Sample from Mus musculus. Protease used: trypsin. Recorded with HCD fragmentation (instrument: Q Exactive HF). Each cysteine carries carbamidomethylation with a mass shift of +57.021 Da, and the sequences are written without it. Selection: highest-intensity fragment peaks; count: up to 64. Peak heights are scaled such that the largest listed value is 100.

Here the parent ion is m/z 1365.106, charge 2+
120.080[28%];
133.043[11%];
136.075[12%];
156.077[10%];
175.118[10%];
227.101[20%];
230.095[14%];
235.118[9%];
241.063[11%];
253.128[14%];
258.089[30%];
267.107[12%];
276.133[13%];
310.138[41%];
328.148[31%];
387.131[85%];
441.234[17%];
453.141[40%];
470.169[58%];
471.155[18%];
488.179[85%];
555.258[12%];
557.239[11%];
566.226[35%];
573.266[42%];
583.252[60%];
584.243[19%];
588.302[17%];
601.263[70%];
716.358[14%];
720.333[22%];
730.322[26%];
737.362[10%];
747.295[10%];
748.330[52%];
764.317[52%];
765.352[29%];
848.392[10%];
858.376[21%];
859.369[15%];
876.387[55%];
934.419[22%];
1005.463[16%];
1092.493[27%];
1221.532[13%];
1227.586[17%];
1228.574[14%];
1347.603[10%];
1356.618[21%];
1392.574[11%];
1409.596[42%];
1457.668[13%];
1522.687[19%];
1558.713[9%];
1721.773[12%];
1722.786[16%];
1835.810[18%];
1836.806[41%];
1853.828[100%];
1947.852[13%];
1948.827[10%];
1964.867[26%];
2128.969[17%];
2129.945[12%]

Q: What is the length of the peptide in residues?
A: The peptide has 24 residues.

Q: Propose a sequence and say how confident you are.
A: CPETLFQPSFIGMESAGIHETTYN
Confidence in the match: high, 99%

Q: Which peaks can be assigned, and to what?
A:
120.08 → imm F
133.04 → a1
136.08 → imm Y
227.10 → int. PE
230.10 → a2
258.09 → b2
267.11 → int. HE
276.13 → int. FQ
310.14 → int. PET-H2O
328.15 → int. PET
387.13 → b3
441.23 → int. PETL
470.17 → b4-H2O
488.18 → b4
573.27 → a5
583.25 → b5-H2O
588.30 → int. PETLF
601.26 → b5
716.36 → int. PETLFQ
720.33 → a6
730.32 → b6-H2O
747.30 → y6-NH3
748.33 → b6
764.32 → y6
848.39 → a7
858.38 → b7-H2O
859.37 → b7-NH3
876.39 → b7
934.42 → y8
1005.46 → y9
1092.49 → y10
1221.53 → y11
1392.57 → y13-NH3
1409.60 → y13
1522.69 → y14
1836.81 → y17-NH3
1853.83 → y17
1964.87 → y18-NH3
2128.97 → y19